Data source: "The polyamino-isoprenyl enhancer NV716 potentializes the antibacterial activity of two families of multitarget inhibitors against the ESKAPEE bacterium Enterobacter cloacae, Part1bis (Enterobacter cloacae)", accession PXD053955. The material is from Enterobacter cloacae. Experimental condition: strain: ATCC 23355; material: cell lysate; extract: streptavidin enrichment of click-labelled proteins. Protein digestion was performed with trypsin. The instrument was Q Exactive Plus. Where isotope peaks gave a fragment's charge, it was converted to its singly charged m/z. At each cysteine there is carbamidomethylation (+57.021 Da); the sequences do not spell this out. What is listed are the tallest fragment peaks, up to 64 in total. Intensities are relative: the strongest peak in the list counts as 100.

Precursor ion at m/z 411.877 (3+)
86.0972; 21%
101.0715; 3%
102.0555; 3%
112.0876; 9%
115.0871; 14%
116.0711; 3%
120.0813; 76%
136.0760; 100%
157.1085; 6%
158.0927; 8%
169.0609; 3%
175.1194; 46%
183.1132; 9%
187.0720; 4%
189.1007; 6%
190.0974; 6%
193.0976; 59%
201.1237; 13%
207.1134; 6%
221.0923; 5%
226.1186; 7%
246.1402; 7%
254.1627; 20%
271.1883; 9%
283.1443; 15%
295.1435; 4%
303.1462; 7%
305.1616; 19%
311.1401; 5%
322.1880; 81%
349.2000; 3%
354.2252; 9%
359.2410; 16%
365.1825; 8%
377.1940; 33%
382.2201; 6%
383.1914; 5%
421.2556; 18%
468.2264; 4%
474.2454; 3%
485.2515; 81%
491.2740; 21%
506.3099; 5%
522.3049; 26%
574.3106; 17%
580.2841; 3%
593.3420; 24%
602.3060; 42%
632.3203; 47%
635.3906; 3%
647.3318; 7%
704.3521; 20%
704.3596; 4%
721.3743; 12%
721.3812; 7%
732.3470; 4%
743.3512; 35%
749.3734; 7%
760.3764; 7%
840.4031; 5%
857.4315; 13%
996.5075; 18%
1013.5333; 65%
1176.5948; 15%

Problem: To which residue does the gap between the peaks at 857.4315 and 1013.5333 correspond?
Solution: Peak-to-peak difference 156.1018; matches arginine (R), residue mass 156.1011.

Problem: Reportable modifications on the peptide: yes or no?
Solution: No reportable modification.

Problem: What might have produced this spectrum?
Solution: GYRPQFYFR
How sure: very strong

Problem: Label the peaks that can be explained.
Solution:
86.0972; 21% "none"
101.0715; 3% "immonium Q"
102.0555; 3% "none"
112.0876; 9% "immonium R-NH3"
115.0871; 14% "none"
116.0711; 3% "none"
120.0813; 76% "immonium F"
136.0760; 100% "immonium Y"
157.1085; 6% "y1-H2O"
158.0927; 8% "y1-NH3"
169.0609; 3% "none"
175.1194; 46% "y1"
183.1132; 9% "none"
187.0720; 4% "none"
189.1007; 6% "b3²⁺"
190.0974; 6% "none"
193.0976; 59% "a2"
201.1237; 13% "none"
207.1134; 6% "none"
221.0923; 5% "b2"
226.1186; 7% "internal PQ"
246.1402; 7% "none"
254.1627; 20% "internal RP"
271.1883; 9% "none"
283.1443; 15% "internal FY-CO"
295.1435; 4% "none"
303.1462; 7% "none"
305.1616; 19% "y2-NH3"
311.1401; 5% "internal FY"
322.1880; 81% "y2"
349.2000; 3% "a3"
354.2252; 9% "none"
359.2410; 16% "none"
365.1825; 8% "none"
377.1940; 33% "b3"
382.2201; 6% "internal RPQ"
383.1914; 5% "none"
421.2556; 18% "none"
468.2264; 4% "y3-NH3"
474.2454; 3% "b4"
485.2515; 81% "y3"
491.2740; 21% "none"
506.3099; 5% "none"
522.3049; 26% "none"
574.3106; 17% "a5"
580.2841; 3% "y8-NH3²⁺"
593.3420; 24% "none"
602.3060; 42% "b5"
632.3203; 47% "y4"
635.3906; 3% "none"
647.3318; 7% "none"
704.3521; 20% "none"
704.3596; 4% "none"
721.3743; 12% "none"
721.3812; 7% "a6"
732.3470; 4% "b6-NH3"
743.3512; 35% "y5-NH3"
749.3734; 7% "b6"
760.3764; 7% "y5"
840.4031; 5% "y6-NH3"
857.4315; 13% "y6"
996.5075; 18% "y7-NH3"
1013.5333; 65% "y7"
1176.5948; 15% "y8"

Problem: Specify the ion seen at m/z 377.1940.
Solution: Ion b3 is the peak at m/z 377.1940: the first 3 residues (GYR), charge 1+.

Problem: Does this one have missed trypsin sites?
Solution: No site was missed.